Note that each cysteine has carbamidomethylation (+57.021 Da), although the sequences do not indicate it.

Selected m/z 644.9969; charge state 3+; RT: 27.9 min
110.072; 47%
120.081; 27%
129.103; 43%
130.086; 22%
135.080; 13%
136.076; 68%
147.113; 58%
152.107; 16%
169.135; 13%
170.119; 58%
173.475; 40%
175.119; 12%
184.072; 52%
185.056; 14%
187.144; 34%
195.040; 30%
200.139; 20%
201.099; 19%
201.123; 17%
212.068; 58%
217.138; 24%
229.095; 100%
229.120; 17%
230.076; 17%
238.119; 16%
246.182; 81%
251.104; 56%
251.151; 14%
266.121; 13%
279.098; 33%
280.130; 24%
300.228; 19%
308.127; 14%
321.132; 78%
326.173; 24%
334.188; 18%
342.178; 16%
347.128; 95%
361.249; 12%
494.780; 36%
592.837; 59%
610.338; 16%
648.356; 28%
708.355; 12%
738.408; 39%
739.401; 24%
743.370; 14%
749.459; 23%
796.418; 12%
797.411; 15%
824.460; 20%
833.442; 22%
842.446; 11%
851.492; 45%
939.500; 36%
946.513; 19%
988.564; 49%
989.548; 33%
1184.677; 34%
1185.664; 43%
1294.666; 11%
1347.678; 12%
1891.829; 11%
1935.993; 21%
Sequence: NNIDYEPVHLYK(+86.04)DVK (fairly high, 85%)
Theoretical neutral mass: 1931.9629 Da
Explained intensity: 44%
Precursor neutral mass: 1931.969 Da
Order not fixed by the main ion series: D4-E6, P7-V8, Y11-D13
Interpreted peaks: 147.11 is y1, 246.18 is y2, 738.41 is y5, 851.49 is y6, 988.56 is y7, 494.78 is y7^2+, 1184.68 is y9, 592.84 is y9^2+, 796.42 is y12^2+, 229.10 is b2, 342.18 is b3, 129.10 is y1-H2O, 130.09 is y1-NH3, 648.36 is y10-H2O^2+, 212.07 is b2-NH3, 201.10 is a2, 326.17 is internal-EPV, 334.19 is internal-PVH, 610.34 is internal-PVHLY, 110.07 is imm. H, 136.08 is imm. Y

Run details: The origin of the sample is Mus musculus. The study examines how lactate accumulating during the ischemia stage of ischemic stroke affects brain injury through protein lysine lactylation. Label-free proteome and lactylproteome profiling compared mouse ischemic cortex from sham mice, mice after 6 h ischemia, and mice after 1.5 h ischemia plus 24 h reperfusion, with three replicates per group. The digest was prepared with trypsin. The measurements used Q Exactive Plus as the mass spectrometer and HCD for fragmentation.